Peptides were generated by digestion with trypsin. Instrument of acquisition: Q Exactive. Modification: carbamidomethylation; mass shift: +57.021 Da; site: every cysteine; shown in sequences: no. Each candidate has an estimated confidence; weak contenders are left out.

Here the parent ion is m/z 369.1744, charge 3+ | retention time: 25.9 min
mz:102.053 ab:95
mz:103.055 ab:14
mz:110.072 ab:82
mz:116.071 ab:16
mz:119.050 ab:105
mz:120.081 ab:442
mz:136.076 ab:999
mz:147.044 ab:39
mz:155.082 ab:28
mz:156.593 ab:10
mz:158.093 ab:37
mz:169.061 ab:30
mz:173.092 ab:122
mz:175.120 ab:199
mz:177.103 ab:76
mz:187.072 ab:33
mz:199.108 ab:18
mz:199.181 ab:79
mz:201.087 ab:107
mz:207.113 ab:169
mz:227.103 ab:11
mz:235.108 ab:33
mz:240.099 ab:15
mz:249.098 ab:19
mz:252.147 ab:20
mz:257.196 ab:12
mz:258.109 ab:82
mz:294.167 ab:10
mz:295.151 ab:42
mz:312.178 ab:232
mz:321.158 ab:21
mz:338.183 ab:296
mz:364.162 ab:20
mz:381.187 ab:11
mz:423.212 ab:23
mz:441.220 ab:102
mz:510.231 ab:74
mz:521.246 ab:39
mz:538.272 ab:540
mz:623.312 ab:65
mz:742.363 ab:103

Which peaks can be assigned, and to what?
110.07 Imm-H, 120.08 Imm-F, 136.08 Imm-Y, 156.59 y2^2+, 158.09 y1-17, 169.06 internal EG-18, 173.09 internal AE-28, 175.12 y1, 187.07 internal EG, 199.11 internal PE-28, 201.09 internal AE, 207.11 a2, 227.10 internal PE, 235.11 b2, 240.10 internal AEG-18, 258.11 internal AEG, 294.17 y2-18, 295.15 y2-17, 312.18 y2, 364.16 internal PEH, 423.21 y3-18, 441.22 y3, 521.25 y4-17, 538.27 y4, 742.36 y6

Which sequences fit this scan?
1) YAEGFPEHR, firm, 99%

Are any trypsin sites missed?
Zero missed sites.

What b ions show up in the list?
b2.

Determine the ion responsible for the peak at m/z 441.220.
m/z 441.220 is y3: the last 3 residues (EHR), charge 1+.

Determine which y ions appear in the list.
y1, y2, y3, y4 and y6.